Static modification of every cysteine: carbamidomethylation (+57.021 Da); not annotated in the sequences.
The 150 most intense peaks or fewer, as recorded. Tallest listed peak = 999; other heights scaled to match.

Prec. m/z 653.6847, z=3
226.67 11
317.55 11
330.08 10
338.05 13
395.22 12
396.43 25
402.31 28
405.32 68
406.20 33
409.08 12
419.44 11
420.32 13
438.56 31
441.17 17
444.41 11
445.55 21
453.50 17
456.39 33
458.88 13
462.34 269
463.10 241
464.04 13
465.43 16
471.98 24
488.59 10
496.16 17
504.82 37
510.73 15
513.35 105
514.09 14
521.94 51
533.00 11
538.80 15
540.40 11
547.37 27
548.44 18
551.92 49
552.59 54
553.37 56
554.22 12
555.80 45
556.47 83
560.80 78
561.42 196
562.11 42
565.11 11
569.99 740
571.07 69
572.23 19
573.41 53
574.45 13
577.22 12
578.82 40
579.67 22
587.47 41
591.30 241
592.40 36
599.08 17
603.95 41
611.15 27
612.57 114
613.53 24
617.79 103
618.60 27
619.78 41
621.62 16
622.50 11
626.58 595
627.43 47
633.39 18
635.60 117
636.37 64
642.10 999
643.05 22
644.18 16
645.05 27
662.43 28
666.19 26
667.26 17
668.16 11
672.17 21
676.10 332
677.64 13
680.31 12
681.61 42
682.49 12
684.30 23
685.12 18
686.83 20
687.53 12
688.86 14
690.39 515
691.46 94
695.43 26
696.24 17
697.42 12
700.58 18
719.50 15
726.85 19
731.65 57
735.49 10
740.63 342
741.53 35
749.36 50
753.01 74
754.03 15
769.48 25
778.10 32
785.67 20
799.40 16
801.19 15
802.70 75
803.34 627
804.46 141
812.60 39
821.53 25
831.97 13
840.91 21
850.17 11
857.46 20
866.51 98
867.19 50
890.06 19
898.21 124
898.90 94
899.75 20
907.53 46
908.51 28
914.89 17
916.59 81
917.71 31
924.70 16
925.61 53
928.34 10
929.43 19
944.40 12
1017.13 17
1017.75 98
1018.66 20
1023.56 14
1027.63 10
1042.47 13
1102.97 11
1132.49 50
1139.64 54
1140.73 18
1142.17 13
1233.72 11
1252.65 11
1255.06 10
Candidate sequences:
- QVKVDKEDTIIVEGSGNK (prob. 99%)
Calculated monoisotopic mass: 1958.0320 Da | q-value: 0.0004 | Source protein: Chaperonin GroEL (groL, A0A1F2PEH1) | Measured neutral mass: 1958.032 Da | Order taken from the database: Q1-V2, K6-E7, G16-K18
Fragment assignments: 569.99 [b10-H2O 2+]; 803.34 [y8]; 626.58 [b11-H2O 2+]; 690.39 [y7]; 740.63 [b13-H2O 2+]; 676.10 [b12-H2O 2+]; 462.34 [y5]; 591.30 [y6]; 804.46 [y8 isotope]; 898.21 [b17-H2O 2+]; 635.60 [b11 2+]; 513.35 [b9-H2O 2+ or b14-H2O 3+]; 1017.75 [y10]; 866.51 [y16 2+]; 691.46 [y7 isotope]; 916.59 [y9]; 802.70 [y15 2+]; 753.01 [y14 2+]; 405.32 [y4]; 553.37 [b5-NH3]; 1132.49 [y11]; 578.82 [b10 2+]; 592.40 [y6 isotope]; 778.10 [b14 2+]; 917.71 [y9 isotope]; 695.43 [y13 2+]; 821.53 [b15 2+]; 1018.66 [y10 isotope]; 554.22 [b5-NH3 isotope]

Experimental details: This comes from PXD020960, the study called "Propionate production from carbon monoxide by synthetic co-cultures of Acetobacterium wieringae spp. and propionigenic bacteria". The study's record names Acetobacterium wieringae and Anaerotignum neopropionicum DSM 3847. The study asks how a synthetic co-culture of the carboxydotrophic acetogen Acetobacterium wieringae strain JM and the propionigenic Anaerotignum neopropionicum converts carbon monoxide into propionate. Co-cultures grown on CO with acetate were sampled for proteomics at the acetogenic phase (day 4) and at later propionigenic phases (days 11 and 15); gel lanes were cut into slices and measured separately. Peptides were produced with trypsin as the protease. Setup: LTQ Orbitrap, CID. MS2 resolution: low (0.5 m/z tolerance).